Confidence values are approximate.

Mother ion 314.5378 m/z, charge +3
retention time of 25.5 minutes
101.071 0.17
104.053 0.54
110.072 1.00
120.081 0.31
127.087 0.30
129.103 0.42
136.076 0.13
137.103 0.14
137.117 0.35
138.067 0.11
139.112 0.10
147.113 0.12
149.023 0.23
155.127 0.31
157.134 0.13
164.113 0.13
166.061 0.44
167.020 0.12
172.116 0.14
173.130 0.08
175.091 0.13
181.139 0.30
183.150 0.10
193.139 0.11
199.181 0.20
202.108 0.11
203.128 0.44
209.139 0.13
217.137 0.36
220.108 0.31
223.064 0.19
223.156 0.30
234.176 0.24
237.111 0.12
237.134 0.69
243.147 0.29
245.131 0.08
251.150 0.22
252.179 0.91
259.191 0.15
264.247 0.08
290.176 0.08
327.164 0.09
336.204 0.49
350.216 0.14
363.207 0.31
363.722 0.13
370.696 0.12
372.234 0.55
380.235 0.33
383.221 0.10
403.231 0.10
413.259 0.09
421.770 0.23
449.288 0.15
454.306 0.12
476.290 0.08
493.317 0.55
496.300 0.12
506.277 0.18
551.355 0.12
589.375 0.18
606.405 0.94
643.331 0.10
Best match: VVHIIQAR[Label:13C(6)], probability 99%
Chemical formula: C36[13C]6H74N14O10; Error: +0.2 ppm; Bond coverage: 7 of 7; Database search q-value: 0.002; Protein match: Bromodomain-containing protein 2 (BRD2, P25440); Neutral mass: 940.592 Da; Order not shown by the fragments: none
Matched peaks:
y1	181.139
y2	252.179
y3	380.235
y4	493.317
y5	606.405
y6(2+)	372.234
y7(2+)	421.770
b3	336.204
b4	449.288
y1-NH3	164.113
y3-NH3	363.207
y4-NH3	476.290
y5-NH3	589.375
y6-NH3(2+)	363.722
y7-NH3(2+)	413.259
immonium Q	101.071
immonium H	110.072

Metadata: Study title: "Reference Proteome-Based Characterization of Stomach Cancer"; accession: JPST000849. Sample organism: Homo sapiens. The protease here was trypsin. Instrument = Q Exactive; fragmentation = HCD.